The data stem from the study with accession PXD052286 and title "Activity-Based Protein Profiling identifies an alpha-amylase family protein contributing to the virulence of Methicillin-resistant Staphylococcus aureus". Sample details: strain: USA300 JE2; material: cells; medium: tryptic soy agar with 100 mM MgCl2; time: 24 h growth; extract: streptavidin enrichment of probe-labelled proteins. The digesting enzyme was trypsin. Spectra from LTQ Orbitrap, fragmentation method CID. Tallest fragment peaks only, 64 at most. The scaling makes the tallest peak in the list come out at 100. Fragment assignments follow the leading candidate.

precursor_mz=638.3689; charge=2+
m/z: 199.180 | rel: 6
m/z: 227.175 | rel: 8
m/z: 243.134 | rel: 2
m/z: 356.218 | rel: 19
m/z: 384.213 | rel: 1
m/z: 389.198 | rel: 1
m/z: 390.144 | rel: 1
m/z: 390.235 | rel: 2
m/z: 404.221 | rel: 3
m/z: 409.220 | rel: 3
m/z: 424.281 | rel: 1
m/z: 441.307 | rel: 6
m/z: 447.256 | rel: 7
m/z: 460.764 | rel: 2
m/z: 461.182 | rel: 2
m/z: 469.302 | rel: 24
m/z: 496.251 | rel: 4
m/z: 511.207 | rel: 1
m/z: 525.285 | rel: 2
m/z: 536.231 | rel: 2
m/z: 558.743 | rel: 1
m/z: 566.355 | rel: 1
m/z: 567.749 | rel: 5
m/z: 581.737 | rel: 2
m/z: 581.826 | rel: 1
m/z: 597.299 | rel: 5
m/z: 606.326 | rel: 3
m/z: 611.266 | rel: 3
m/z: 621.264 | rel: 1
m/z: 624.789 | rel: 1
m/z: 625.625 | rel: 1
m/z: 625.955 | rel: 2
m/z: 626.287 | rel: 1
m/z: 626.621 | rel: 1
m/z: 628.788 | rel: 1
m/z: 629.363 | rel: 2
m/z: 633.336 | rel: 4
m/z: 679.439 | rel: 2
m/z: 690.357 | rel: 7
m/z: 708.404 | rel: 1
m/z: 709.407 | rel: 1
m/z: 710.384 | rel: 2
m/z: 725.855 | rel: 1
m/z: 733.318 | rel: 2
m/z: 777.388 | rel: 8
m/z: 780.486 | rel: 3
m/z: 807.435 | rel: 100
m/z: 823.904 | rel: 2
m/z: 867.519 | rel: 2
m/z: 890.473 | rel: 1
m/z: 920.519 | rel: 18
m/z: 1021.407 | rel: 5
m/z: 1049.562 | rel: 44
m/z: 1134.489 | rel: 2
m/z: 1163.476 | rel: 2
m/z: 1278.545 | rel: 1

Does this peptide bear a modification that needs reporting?
Negative.

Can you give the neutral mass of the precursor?
Computed: 1274.723 Da. Method: (m/z − 1.00728) × 2.

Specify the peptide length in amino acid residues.
A total of 11 residues.

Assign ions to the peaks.
m/z 409.22: y(3)
m/z 496.25: y(4)
m/z 597.30: y(5)
m/z 710.38: y(6)
m/z 807.44: y(7)
m/z 404.22: y(7)²⁺
m/z 920.52: y(8)
m/z 460.76: y(8)²⁺
m/z 1049.56: y(9)
m/z 525.29: y(9)²⁺
m/z 581.83: y(10)²⁺
m/z 227.18: b(2)
m/z 356.22: b(3)
m/z 469.30: b(4)
m/z 566.36: b(5)
m/z 679.44: b(6)
m/z 780.49: b(7)
m/z 867.52: b(8)
m/z 199.18: a(2)
m/z 441.31: a(4)
m/z 629.36: p-H2O²⁺
m/z 243.13: int(IE)

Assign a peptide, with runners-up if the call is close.
IIELPITSSFR, probability 99%

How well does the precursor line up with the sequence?
The computed m/z is 638.3690; the error is therefore -0.1 ppm.

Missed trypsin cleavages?
None.

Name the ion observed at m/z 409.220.
The ion y(3) gives the peak at m/z 409.220; it corresponds to the last 3 residues (SFR), charge 1+.